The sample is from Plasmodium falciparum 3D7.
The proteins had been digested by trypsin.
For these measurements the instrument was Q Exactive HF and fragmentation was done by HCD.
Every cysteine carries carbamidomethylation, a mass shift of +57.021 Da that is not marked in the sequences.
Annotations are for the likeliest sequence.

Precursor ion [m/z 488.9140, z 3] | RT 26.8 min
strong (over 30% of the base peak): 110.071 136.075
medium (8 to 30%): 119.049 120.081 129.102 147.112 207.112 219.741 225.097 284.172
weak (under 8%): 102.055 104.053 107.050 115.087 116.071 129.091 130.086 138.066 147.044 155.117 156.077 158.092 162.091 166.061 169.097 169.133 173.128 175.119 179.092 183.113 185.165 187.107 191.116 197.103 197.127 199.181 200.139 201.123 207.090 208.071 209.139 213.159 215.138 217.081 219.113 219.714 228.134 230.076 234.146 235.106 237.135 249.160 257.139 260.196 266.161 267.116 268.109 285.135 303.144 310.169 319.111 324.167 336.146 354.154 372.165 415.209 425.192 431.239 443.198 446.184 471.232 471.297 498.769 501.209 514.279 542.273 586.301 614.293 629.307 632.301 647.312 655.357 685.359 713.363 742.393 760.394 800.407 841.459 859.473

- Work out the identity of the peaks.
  {"147.11": "y1 +K", "284.17": "y2 +H", "431.24": "y3 +F", "647.31": "y5 +SE", "324.17": "y5^2", "760.39": "y6 +I", "859.47": "y7 +V", "498.77": "y8^2 +H", "542.27": "y9^2 +S", "235.11": "b2 +YA", "129.10": "y1-18", "130.09": "y1-17", "266.16": "y2-18", "629.31": "y5-18", "742.39": "y6-18", "841.46": "y7-18", "800.41": "b7-18", "207.11": "a2", "173.13": "int(IS-28)", "183.11": "int(IS-18)", "185.17": "int(VI-28)", "191.12": "int(AF-28)", "197.10": "int(SH-28)", "201.12": "int(IS)", "209.14": "int(HV-28)", "213.16": "int(VI)", "217.08": "int(SE)", "219.11": "int(AF)", "225.10": "int(SH)", "237.14": "int(HV)", "257.14": "int(FH-28)", "285.14": "int(FH)", "354.15": "int(FSH-18)", "372.17": "int(FSH)", "471.23": "int(FSHV)", "501.21": "int(SEFH)", "102.06": "Imm-E", "110.07": "Imm-H", "120.08": "Imm-F", "136.08": "Imm-Y"}

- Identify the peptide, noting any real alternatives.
  - YAFSHVISEFHK 0.99

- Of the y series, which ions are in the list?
  y1, y2, y3, y5, y6, y7, y8 and y9.